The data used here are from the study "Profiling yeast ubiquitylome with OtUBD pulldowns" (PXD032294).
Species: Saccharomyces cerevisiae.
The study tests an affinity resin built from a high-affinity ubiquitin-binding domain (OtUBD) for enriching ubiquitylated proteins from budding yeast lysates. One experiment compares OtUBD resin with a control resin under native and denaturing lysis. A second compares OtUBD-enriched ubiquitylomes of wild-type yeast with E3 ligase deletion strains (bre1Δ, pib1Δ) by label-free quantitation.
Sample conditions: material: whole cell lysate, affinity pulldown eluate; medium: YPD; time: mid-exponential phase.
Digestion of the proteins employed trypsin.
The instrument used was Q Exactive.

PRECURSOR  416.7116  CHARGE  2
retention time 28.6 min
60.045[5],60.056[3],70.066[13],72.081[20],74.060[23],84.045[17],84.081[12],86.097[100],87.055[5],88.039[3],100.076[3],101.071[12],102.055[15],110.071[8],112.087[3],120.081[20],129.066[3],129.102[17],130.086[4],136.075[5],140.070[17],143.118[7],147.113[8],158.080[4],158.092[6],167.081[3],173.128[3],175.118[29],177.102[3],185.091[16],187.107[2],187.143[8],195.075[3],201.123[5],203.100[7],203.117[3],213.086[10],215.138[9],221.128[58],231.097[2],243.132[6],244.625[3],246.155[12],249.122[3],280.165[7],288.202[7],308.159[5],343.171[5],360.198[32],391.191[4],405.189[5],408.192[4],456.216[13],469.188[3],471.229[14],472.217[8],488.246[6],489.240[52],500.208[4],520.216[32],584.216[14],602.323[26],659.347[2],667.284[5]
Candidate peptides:
  ETLENAR | very high
Mods: none
Intensity explained: 51%
Cleavages seen: 5 of 6
Protein match: t-SNARE VTI1 (VTI1, Q04338)
Protein's organism: Saccharomyces cerevisiae
Stretches of unproven order: E1-T2
Fragment annotation: L/I immonium = 86.097, y4 = 489.240, y3 = 360.198, y1 = 175.118, y5 = 602.323, T immonium = 74.060, E-H2O immonium = 84.045, a1 = 102.055, y4-H2O = 471.229, y2 = 246.155, b2-H2O = 213.086, internal-TL = 215.138, y4-NH3 = 472.217, internal-TL-CO = 187.143, a2 = 203.100, y1-NH3 = 158.092, internal-LE = 243.132, N immonium = 87.055, y3-NH3 = 343.171, R-NH3 immonium = 112.087, b2 = 231.097